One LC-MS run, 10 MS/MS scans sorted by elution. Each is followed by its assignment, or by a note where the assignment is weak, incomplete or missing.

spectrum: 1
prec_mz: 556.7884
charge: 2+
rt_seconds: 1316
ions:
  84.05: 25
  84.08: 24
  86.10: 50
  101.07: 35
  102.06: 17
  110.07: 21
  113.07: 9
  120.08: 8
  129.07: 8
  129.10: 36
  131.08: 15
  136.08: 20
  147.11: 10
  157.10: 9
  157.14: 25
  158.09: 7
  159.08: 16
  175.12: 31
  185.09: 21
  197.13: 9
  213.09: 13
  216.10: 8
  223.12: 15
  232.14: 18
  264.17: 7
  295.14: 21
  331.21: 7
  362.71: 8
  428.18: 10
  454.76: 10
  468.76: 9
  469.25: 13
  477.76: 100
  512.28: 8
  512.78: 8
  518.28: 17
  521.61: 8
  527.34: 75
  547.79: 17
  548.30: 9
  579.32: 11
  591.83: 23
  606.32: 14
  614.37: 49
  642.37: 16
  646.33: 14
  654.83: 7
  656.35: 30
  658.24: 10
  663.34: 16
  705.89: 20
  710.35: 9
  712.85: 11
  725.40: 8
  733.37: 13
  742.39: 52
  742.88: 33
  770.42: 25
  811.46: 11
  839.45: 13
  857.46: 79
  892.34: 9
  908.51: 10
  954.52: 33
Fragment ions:
175.12: y1 +R
232.14: y2 +G
331.21: y3 +V
527.34: y5 +PV
264.17: y5^2
614.37: y6 +S
857.46: y8 +S[+27.9949]Q
954.52: y9 +P
477.76: y9^2
159.08: b2 +GT
158.09: y1-NH3
725.40: y7-NH3
362.71: y7-H2O^2
839.45: y8-H2O
468.76: y9-H2O^2
469.25: y9-NH3^2
131.08: a2
547.79: p-H2O^2
428.18: int. PS[+27.9949]QS
84.05: imm Q-NH3
101.07: imm Q
Peptide: GTPS[+27.9949]QSPVVGR
Probability correct: 0.70
Next best: GTPSQS[+27.9949]PVVGR (0.20)
Positional isomers that this scan does not fully resolve.
Species: Mus musculus

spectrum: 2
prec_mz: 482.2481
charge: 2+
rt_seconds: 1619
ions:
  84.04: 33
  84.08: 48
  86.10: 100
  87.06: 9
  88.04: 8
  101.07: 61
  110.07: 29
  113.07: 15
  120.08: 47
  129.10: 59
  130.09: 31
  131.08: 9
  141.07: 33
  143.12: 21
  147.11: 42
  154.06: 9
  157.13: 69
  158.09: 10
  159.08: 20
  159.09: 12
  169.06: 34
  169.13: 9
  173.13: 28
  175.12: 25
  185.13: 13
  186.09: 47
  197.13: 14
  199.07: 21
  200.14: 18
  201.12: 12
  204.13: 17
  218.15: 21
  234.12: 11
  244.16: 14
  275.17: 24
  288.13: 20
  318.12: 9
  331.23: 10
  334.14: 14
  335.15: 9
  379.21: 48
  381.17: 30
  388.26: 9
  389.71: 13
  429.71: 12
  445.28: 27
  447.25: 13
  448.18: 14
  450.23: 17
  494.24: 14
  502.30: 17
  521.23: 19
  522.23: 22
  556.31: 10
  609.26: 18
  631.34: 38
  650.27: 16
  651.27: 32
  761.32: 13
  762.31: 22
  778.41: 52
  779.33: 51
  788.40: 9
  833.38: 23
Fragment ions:
147.11: y1 +K
218.15: y2 +A
331.23: y3 +L
445.28: y4 +N
631.34: y5 +E[+57.0215]
778.41: y6 +F
389.71: y6^2
186.09: b2 +AN
129.10: y1-H2O
130.09: y1-NH3
200.14: y2-H2O
201.12: y2-NH3
169.06: b2-NH3
158.09: a2
448.18: int. NFE[+57.0215]
84.08: imm K-NH3
86.10: imm L/I
87.06: imm N
120.08: imm F
Peptide: ANFE[+57.0215]NLAK
Probability correct: 0.70

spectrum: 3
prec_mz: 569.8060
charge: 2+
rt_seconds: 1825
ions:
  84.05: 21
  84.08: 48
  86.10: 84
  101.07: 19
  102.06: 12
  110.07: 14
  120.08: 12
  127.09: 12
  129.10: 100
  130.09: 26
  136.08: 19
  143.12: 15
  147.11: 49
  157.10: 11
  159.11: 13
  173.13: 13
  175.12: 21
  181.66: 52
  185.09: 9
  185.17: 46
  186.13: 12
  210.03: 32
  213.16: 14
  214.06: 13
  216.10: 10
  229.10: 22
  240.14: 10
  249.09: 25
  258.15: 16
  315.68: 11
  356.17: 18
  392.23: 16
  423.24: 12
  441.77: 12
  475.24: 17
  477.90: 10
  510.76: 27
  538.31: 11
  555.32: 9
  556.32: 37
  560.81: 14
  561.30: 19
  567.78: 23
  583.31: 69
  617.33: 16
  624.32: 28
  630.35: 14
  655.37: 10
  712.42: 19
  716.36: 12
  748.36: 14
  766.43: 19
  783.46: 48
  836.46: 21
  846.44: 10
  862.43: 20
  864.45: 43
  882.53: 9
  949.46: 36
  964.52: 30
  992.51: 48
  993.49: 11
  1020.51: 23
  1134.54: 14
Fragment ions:
147.11: y1 +K
556.32: y5
712.42: y6 +R
783.46: y7 +A
392.23: y7^2
882.53: y8 +V
441.77: y8^2
356.17: b3 +C[+39.9949]LV
583.31: b5 +AR
864.45: b8 +PPS
992.51: b9 +Q
129.10: y1-H2O
130.09: y1-NH3
258.15: y2-NH3
538.31: y5-H2O
766.43: y7-NH3
846.44: b8-H2O
229.10: a2
555.32: a5
836.46: a8
964.52: a9
560.81: p-H2O^2
561.30: p-NH3^2
84.05: imm Q-NH3
84.08: imm K-NH3
86.10: imm L/I
101.07: imm Q
Peptide: C[+39.9949]LVARPPSQK
Probability correct: 0.75

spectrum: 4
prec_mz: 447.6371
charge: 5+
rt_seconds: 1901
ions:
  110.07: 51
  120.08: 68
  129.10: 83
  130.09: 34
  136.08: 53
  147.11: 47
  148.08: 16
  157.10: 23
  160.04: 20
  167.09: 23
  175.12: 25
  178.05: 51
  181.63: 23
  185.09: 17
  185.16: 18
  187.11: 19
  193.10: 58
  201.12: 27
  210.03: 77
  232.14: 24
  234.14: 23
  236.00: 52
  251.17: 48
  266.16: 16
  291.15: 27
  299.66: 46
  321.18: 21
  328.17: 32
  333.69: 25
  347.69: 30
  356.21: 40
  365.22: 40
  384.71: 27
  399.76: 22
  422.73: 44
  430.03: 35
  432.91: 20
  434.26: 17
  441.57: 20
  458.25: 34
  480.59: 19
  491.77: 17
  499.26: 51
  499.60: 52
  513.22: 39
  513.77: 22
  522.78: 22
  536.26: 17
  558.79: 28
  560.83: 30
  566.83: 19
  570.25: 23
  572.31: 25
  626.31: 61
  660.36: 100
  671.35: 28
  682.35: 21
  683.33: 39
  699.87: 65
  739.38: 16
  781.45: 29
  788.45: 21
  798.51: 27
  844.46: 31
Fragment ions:
147.11: y1 +K
234.14: y2 +S
321.18: y3 +S
434.26: y4 +L
660.36: y6 +PE
788.45: y7 +K
491.77: y8^2 +H[+57.0215]
699.87: y12^2
499.26: y13^3 +P
513.22: b4
626.31: b5 +L
129.10: y1-H2O
130.09: y1-NH3
110.07: imm H
120.08: imm F
499.60: y13^3 M+1
Peptide: FNHNLLPSETVH[+57.0215]KPELSSK
Probability correct: 0.65

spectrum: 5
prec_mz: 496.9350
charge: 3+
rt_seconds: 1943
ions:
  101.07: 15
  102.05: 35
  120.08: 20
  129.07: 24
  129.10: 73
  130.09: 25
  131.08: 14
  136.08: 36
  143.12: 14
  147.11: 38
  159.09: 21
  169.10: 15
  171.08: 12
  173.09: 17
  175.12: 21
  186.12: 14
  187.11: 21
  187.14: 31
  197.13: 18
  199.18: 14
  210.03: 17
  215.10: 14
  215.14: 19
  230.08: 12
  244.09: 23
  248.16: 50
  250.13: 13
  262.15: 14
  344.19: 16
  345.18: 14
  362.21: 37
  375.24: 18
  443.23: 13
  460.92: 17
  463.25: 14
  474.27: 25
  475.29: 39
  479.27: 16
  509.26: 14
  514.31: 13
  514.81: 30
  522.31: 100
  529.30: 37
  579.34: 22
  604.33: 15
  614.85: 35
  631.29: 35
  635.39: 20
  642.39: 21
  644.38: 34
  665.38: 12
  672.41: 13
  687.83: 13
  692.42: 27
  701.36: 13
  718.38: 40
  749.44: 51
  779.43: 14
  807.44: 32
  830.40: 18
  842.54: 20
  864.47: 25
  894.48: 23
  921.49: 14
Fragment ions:
147.11: y1 +K
248.16: y2 +T
362.21: y3 +N
475.29: y4 +L
604.33: y5 +E
718.38: y6 +N
186.12: b1 +[+57.0215]-K
529.30: b4 +LTE
642.39: b5 +L
129.10: y1-H2O
130.09: y1-NH3
345.18: y3-NH3
173.09: y3-NH3^2
701.36: y6-NH3
830.40: y7-NH3
344.19: int. LTE
102.05: imm E
Peptide: [+57.0215]-KLTELENELNTK
Probability correct: 0.65
Next best: K[+57.0215]LTELENELNTK (0.10)
Positional isomers that this scan does not fully resolve.

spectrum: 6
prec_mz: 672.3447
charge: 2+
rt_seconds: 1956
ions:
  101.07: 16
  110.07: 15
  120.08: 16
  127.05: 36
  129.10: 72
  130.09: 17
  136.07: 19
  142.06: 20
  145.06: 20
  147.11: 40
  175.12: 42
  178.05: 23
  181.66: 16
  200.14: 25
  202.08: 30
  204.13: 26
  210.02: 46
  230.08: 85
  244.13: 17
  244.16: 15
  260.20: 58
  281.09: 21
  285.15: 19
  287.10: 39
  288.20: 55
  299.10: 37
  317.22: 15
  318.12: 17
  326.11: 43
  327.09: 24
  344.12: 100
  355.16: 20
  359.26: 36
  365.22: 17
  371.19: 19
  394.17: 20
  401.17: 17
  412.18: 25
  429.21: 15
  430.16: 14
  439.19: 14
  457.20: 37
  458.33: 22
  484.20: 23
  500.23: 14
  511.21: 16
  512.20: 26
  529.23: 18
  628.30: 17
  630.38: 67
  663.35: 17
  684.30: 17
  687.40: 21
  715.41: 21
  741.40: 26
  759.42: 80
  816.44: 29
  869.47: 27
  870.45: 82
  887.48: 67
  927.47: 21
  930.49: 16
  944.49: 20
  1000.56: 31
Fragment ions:
147.11: y1 +K
260.20: y2 +L
359.26: y3 +V
458.33: y4 +V
630.38: y6 +GD
759.42: y7 +E
887.48: y8 +Q
1000.56: y9 +I
230.08: b2 +[+57.0215]-DG
344.12: b3 +N
457.20: b4 +I
129.10: y1-H2O
130.09: y1-NH3
869.47: y8-H2O
870.45: y8-NH3
326.11: b3-H2O
327.09: b3-NH3
439.19: b4-H2O
145.06: a1
202.08: a2
429.21: a4
285.15: int. GNI
371.19: int. IQE
401.17: int. EGDV
430.16: int. QEGD
101.07: imm Q
Peptide: [+57.0215]-DGNIQEGDVVLK
Probability correct: 0.35
Next best: D[+57.0215]GNIQEGDVVLK (0.35)
Positional isomers that this scan does not fully resolve.

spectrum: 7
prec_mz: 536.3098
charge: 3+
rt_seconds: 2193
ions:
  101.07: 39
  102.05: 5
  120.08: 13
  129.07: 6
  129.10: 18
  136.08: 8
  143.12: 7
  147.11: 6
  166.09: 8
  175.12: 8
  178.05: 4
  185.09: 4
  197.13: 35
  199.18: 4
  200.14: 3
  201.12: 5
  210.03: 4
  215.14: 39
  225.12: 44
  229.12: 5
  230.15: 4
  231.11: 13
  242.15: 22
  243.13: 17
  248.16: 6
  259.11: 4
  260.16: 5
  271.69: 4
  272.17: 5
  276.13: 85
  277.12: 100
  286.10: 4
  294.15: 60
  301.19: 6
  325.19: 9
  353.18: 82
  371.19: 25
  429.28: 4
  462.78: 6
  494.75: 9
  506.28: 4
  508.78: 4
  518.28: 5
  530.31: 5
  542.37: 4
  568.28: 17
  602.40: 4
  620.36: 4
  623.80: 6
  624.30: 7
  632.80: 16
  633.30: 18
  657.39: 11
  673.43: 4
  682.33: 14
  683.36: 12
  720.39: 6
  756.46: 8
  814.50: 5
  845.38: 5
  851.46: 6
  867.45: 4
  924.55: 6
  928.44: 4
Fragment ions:
147.11: y1 +K
301.19: y3 +GP
429.28: y4 +K
542.37: y5 +I
271.69: y5^2
657.39: y6 +D
756.46: y7 +V
924.55: y9 +PA
462.78: y9^2
185.09: b2 +[+27.9949]-VG
851.46: b9
129.10: y1-H2O
530.31: p-H2O^3
102.05: imm E
Peptide: [+27.9949]-VGGEIKAPAVDIKGPK
Probability correct: 0.30

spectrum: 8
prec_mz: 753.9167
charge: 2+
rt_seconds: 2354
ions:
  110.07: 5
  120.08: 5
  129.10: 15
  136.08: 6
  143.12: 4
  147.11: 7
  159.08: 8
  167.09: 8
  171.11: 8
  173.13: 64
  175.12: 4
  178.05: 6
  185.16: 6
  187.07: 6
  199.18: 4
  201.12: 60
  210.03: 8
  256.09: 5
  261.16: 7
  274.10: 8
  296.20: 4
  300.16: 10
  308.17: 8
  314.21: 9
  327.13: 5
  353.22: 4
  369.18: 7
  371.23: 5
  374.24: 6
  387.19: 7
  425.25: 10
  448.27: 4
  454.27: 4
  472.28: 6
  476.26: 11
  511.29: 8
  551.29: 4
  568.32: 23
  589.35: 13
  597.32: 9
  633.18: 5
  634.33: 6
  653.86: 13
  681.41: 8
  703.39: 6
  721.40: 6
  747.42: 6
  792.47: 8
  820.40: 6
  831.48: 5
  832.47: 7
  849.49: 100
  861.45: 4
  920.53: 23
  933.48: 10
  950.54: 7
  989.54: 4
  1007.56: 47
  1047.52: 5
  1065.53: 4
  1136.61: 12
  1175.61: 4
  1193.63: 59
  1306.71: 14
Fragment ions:
147.11: y1 +K
261.16: y2 +N
374.24: y3 +L
568.32: y4 +H[+57.0215]
681.41: y5 +L
849.49: y7 +PA
425.25: y7^2
920.53: y8 +A
1007.56: y9 +S
1136.61: y10 +E
1193.63: y11 +G
597.32: y11^2
1306.71: y12 +L
653.86: y12^2
201.12: b2 +SL
314.21: b3 +L
371.23: b4 +G
129.10: y1-H2O
551.29: y4-NH3
832.47: y7-NH3
1175.61: y11-H2O
296.20: b3-H2O
353.22: b4-H2O
173.13: a2
143.12: int. LG-CO
159.08: int. SA
171.11: int. LG
187.07: int. GE
256.09: int. GES-H2O
274.10: int. GES
300.16: int. LGE
308.17: int. LH[+57.0215]
387.19: int. LGES
476.26: int. PALH[+57.0215]
589.35: int. PALH[+57.0215]L
703.39: int. PALH[+57.0215]LN
110.07: imm H
Peptide: SLLGESAPALH[+57.0215]LNK
Probability correct: 0.75

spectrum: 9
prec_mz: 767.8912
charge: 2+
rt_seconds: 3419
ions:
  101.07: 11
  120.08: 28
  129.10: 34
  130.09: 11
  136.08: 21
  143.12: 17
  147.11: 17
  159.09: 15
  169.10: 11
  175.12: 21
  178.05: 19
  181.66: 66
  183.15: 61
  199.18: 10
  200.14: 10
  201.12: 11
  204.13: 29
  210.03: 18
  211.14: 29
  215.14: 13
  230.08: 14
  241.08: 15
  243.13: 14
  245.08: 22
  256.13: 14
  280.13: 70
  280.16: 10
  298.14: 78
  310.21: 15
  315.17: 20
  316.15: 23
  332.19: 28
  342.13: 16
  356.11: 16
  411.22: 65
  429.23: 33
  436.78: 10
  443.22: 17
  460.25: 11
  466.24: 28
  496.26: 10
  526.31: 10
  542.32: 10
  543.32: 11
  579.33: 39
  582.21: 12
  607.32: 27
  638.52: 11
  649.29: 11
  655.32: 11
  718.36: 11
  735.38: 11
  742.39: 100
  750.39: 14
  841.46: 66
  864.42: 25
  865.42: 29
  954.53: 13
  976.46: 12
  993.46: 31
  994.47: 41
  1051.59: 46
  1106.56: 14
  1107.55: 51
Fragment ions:
147.11: y1 +K
204.13: y2 +G
332.19: y3 +Q
460.25: y4 +Q
607.32: y5 +F
735.38: y6 +Q
864.42: y7 +E
993.46: y8 +E
1106.56: y9 +L
316.15: b3 +[+27.9949]-ISS
429.23: b4 +L
542.32: b5 +L
129.10: y1-H2O
130.09: y1-NH3
315.17: y3-NH3
443.22: y4-NH3
298.14: b3-H2O
411.22: b4-H2O
201.12: a2
101.07: imm Q
120.08: imm F
Peptide: [+27.9949]-ISSLLEEQFQQGK
Probability correct: 0.45
Next best: ISS[+27.9949]LLEEQFQQGK (0.40)
Positional isomers that this scan does not fully resolve.
Species: Mus musculus

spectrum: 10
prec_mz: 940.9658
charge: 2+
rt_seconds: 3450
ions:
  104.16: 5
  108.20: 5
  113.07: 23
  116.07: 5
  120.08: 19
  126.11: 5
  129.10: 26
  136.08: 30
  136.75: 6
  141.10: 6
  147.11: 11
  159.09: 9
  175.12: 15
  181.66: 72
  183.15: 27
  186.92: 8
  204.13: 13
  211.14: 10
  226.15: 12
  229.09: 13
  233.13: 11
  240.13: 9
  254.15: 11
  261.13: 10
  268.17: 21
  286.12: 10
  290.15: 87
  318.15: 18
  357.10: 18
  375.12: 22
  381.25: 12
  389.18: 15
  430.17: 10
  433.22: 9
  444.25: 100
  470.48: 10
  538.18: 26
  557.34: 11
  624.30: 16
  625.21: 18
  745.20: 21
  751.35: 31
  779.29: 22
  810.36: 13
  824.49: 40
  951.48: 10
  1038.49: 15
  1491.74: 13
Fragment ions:
147.11: y1 +K
444.25: y4 +PAE
557.34: y5 +I
824.49: y8 +PGL
375.12: b4
538.18: b5 +Y
625.21: b6 +S
129.10: y1-H2O
357.10: b4-H2O
779.29: b8-H2O
268.17: int. LPG
381.25: int. LPGL
120.08: imm F
136.08: imm Y
Peptide: [+27.9949]-SSGDYSATFLPGLIPAEK
Probability correct: 0.30

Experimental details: Source species: Mus musculus. Proteolysis: trypsin. Which instrument and fragmentation? Orbitrap Eclipse and HCD.